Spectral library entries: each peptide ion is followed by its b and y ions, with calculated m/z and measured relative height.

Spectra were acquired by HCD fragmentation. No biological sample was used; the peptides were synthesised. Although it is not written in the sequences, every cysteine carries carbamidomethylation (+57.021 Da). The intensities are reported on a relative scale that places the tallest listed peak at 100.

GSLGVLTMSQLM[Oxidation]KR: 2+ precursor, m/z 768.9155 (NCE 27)
* "175.119","16.4" (y1)
* "258.145","5.5" (b3)
* "303.214","8.2" (y2)
* "315.166","39.7" (b4)
* "414.235","38.4" (b5)
* "450.249","8.2" (y3)
* "455.236","2.7" (y7^2)
* "505.760","9.6" (y8^2)
* "527.319","13.7" (b6)
* "562.302","43.8" (y9^2)
* "563.333","8.2" (y4)
* "611.836","19.2" (y10^2)
* "628.366","6.8" (b7)
* "640.347","46.6" (y11^2)
* "691.392","15.1" (y5)
* "696.889","28.8" (y12^2)
* "740.405","6.8" (y13^2)
* "759.407","11.0" (b8)
* "778.424","49.3" (y6)
* "846.439","5.5" (b9)
* "909.464","45.2" (y7)
* "1010.512","100.0" (y8)
* "1123.596","100.0" (y9)
* "1222.665","8.2" (y10)
* "1279.686","16.4" (y11)
* "1362.712","2.7" (b13)

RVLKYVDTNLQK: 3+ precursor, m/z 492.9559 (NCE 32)
* "147.113","64.0" (y1)
* "256.177","12.0" (b2)
* "275.171","20.0" (y2)
* "330.713","41.0" (b5^2)
* "369.261","47.0" (b3)
* "380.247","18.0" (b6^2)
* "388.255","13.0" (y3)
* "437.761","7.0" (b7^2)
* "488.285","7.0" (b8^2)
* "497.356","100.0" (b4)
* "502.298","9.0" (y4)
* "545.306","24.0" (b9^2)
* "601.848","13.0" (b10^2)
* "603.346","36.0" (y5)
* "660.419","26.0" (b5)
* "718.373","76.0" (y6)
* "759.488","8.0" (b6)
* "817.441","36.0" (y7)
* "874.515","10.0" (b7)
* "980.505","8.0" (y8)
* "1089.605","5.0" (b9)

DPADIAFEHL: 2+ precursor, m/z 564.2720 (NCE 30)
* "132.102","22.0" (y1)
* "213.087","62.0" (b2)
* "269.161","97.0" (y2)
* "284.124","89.0" (b3)
* "365.200","2.0" (y6^2)
* "398.203","37.0" (y3)
* "399.151","83.0" (b4)
* "458.232","2.0" (y8^2)
* "506.759","71.0" (y9^2)
* "512.235","20.0" (b5)
* "545.272","45.0" (y4)
* "583.272","9.0" (b6)
* "616.309","100.0" (y5)
* "729.393","47.0" (y6)
* "844.420","68.0" (y7)
* "859.383","2.0" (b8)
* "915.457","52.0" (y8)
* "1012.510","5.0" (y9)

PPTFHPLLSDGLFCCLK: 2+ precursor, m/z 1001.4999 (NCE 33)
* "147.113","14.8" (y1)
* "260.197","14.8" (y2)
* "296.160","18.5" (b3)
* "420.228","22.2" (y3)
* "443.229","22.2" (b4)
* "553.287","14.8" (b10^2)
* "580.288","100.0" (b5)
* "581.798","22.2" (b11^2)
* "638.340","18.5" (b12^2)
* "711.874","11.1" (b13^2)
* "727.327","18.5" (y5)
* "780.389","11.1" (y13^2)
* "790.425","7.4" (b7)
* "897.432","48.1" (y7)
* "903.509","18.5" (b8)
* "952.974","22.2" (y16^2)
* "1012.459","7.4" (y8)
* "1099.491","22.2" (y9)
* "1105.568","18.5" (b10)
* "1162.589","14.8" (b11)
* "1212.575","11.1" (y10)
* "1275.673","25.9" (b12)
* "1325.659","11.1" (y11)
* "1422.712","92.6" (y12)
* "1559.771","3.7" (y13)
* "1582.772","3.7" (b14)

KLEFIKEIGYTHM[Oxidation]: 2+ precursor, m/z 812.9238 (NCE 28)
* "166.053","27.0" (y1)
* "242.186","21.0" (b2)
* "303.112","74.0" (y2)
* "371.229","28.0" (b3)
* "404.160","42.0" (y3)
* "518.297","27.0" (b4)
* "554.279","6.0" (y9^2)
* "567.223","12.0" (y4)
* "624.245","59.0" (y5)
* "627.813","9.0" (y10^2)
* "631.381","58.0" (b5)
* "692.334","54.0" (y11^2)
* "730.401","100.0" (b12^2)
* "737.329","32.0" (y6)
* "748.876","37.0" (y12^2)
* "759.476","22.0" (b6)
* "866.371","36.0" (y7)
* "888.519","24.0" (b7)
* "994.466","64.0" (y8)
* "1001.603","30.0" (b8)
* "1058.625","7.0" (b9)
* "1107.550","23.0" (y9)
* "1221.688","23.0" (b10)
* "1254.619","17.0" (y10)
* "1322.735","25.0" (b11)
* "1383.661","9.0" (y11)

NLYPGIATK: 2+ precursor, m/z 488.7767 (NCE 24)
* "228.134","42.0" (b2)
* "248.160","1.0" (y2)
* "293.682","7.0" (y6^2)
* "319.198","3.0" (y3)
* "375.213","7.0" (y7^2)
* "391.198","33.0" (b3)
* "489.303","4.0" (y5)
* "586.356","100.0" (y6)
* "749.419","80.0" (y7)
* "862.503","2.0" (y8)

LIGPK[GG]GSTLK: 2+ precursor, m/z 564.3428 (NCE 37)
* "147.113","35.0" (y1)
* "227.175","23.0" (b2)
* "260.197","11.0" (y2)
* "284.197","5.0" (b3)
* "312.197","2.0" (b5^2)
* "361.245","8.0" (y3)
* "374.222","1.0" (y6^2)
* "422.748","83.0" (y7^2)
* "448.277","10.0" (y4)
* "451.259","56.0" (y8^2)
* "505.298","61.0" (y5)
* "507.801","9.0" (y9^2)
* "747.436","19.0" (y6)
* "844.489","25.0" (y7)
* "868.489","1.0" (b8)
* "901.510","100.0" (y8)
* "1014.594","4.0" (y9)

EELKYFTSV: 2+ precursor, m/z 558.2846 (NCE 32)
* "118.086","60.0" (y1)
* "205.118","100.0" (y2)
* "259.092","27.0" (b2)
* "306.166","8.0" (y3)
* "372.177","5.0" (b3)
* "453.234","3.0" (y4)
* "663.335","7.0" (b5)
* "744.393","18.0" (y6)
* "810.403","8.0" (b6)
* "857.477","16.0" (y7)
* "911.451","5.0" (b7)
* "998.483","3.0" (b8)

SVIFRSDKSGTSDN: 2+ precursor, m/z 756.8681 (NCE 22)
* "133.061","3.4" (y1)
* "248.088","1.7" (y2)
* "300.192","3.4" (b3)
* "335.120","3.4" (y3)
* "493.189","5.2" (y5)
* "580.221","12.1" (y6)
* "589.812","8.6" (b11^2)
* "603.361","3.4" (b5)
* "633.328","8.6" (b12^2)
* "663.818","13.8" (y12^2)
* "690.841","100.0" (b13^2)
* "708.316","12.1" (y7)
* "805.420","12.1" (b7)
* "910.375","1.7" (y9)
* "933.515","10.3" (b8)
* "1020.547","3.4" (b9)
* "1077.569","3.4" (b10)
* "1178.616","3.4" (b11)
* "1213.544","3.4" (y11)

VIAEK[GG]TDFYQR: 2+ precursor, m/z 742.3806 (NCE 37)
* "175.119","32.0" (y1)
* "213.160","43.0" (b2)
* "284.197","10.0" (b3)
* "303.178","15.0" (y2)
* "466.241","16.0" (y3)
* "536.265","7.0" (y7^2)
* "613.309","74.0" (y4)
* "728.336","45.0" (y5)
* "829.384","100.0" (y6)
* "1071.522","43.0" (y7)
* "1200.564","29.0" (y8)
* "1271.601","93.0" (y9)

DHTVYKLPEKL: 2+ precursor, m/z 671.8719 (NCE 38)
* "132.102","5.0" (y1)
* "253.093","100.0" (b2)
* "260.197","19.0" (y2)
* "354.141","18.0" (b3)
* "389.239","3.0" (y3)
* "453.209","5.0" (b4)
* "486.292","18.0" (y4)
* "599.376","3.0" (y5)
* "616.273","3.0" (b5)
* "727.471","1.0" (y6)
* "744.367","1.0" (b6)
* "857.452","1.0" (b7)
* "890.535","2.0" (y7)
* "989.603","1.0" (y8)
* "1090.651","1.0" (y9)

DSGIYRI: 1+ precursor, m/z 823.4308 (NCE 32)
* "260.088","13.0" (b3)
* "288.203","3.0" (y2)
* "373.172","20.0" (b4)
* "451.266","4.0" (y3)
* "536.235","5.0" (b5)
* "621.372","4.0" (y5)
* "692.336","15.0" (b6)
* "708.404","100.0" (y6)

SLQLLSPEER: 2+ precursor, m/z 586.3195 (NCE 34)
* "175.119","16.0" (y1)
* "201.123","36.0" (b2)
* "304.162","25.0" (y2)
* "309.148","3.0" (y5^2)
* "329.182","50.0" (b3)
* "433.204","2.0" (y3)
* "442.266","15.0" (b4)
* "530.257","50.0" (y4)
* "555.350","2.0" (b5)
* "617.289","100.0" (y5)
* "730.373","87.0" (y6)
* "843.457","64.0" (y7)
* "971.516","22.0" (y8)

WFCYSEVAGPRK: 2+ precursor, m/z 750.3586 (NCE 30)
* "147.113","1.0" (y1)
* "334.155","20.0" (b2)
* "400.267","2.0" (y3)
* "457.288","21.0" (y4)
* "494.186","18.0" (b3)
* "528.325","26.0" (y5)
* "583.785","33.0" (y10^2)
* "627.394","16.0" (y6)
* "657.319","22.0" (y11^2)
* "756.436","15.0" (y7)
* "843.468","47.0" (y8)
* "1006.532","56.0" (y9)
* "1166.562","100.0" (y10)
* "1313.631","24.0" (y11)